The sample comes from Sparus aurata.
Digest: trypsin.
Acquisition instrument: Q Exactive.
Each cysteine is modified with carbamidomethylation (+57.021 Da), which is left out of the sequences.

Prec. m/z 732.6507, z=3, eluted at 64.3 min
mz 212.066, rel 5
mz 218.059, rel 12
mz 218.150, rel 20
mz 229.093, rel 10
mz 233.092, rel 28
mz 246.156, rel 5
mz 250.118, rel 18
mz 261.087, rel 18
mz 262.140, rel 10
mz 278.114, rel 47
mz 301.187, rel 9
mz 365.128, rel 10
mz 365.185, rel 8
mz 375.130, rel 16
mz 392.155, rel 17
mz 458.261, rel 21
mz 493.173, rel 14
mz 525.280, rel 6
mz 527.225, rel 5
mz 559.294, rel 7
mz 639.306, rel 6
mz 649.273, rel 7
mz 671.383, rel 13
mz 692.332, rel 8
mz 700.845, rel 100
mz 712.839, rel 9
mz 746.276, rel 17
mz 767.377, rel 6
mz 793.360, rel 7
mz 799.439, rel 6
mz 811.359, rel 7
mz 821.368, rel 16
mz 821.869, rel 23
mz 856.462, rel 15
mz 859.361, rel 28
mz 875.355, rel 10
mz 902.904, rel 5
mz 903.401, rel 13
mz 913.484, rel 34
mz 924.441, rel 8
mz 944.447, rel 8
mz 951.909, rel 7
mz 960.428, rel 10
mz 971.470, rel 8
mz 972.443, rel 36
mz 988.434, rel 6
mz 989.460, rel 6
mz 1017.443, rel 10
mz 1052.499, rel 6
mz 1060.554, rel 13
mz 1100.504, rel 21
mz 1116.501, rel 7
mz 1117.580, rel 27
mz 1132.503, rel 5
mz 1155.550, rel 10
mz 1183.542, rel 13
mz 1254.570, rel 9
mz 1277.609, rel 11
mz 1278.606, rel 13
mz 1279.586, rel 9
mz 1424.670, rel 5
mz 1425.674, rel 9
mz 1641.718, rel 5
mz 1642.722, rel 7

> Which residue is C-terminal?
The residue is lysine (K).

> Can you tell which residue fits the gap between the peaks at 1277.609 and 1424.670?
The step is 147.061; phenylalanine (F) has residue mass 147.068 and matches it.

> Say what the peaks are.
262.14 -> y(2); 458.26 -> y(4); 671.38 -> y(6); 799.44 -> y(7); 856.46 -> y(8); 913.48 -> y(9); 1060.55 -> y(10); 1117.58 -> y(11); 559.29 -> y(11)++; 1277.61 -> y(12); 639.31 -> y(12)++; 1424.67 -> y(13); 712.84 -> y(13)++; 1641.72 -> y(15); 821.37 -> y(15)++; 902.90 -> y(16)++; 278.11 -> b(2); 392.16 -> b(3); 261.09 -> b(2)-NH3; 375.13 -> b(3)-NH3; 250.12 -> a(2); 365.13 -> internal-GCF; 821.87 -> y(15)++ iso1; 1278.61 -> y(12) iso1; 1425.67 -> y(13) iso1; 1642.72 -> y(15) iso1

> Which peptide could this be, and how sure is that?
YNNYGCFCGFGGQGRPVDK (99%)

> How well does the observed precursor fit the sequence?
By calculation the m/z is 732.6510, which means an error of -0.5 ppm.

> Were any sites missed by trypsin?
No site was missed.

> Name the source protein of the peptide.
Phospholipase A2 (LOC115581315, A0A671U8E6), residues 46 to 64.

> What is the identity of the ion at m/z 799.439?
At m/z 799.439 the ion is y(7), which denotes the last 7 residues (QGRPVDK), charge 1+.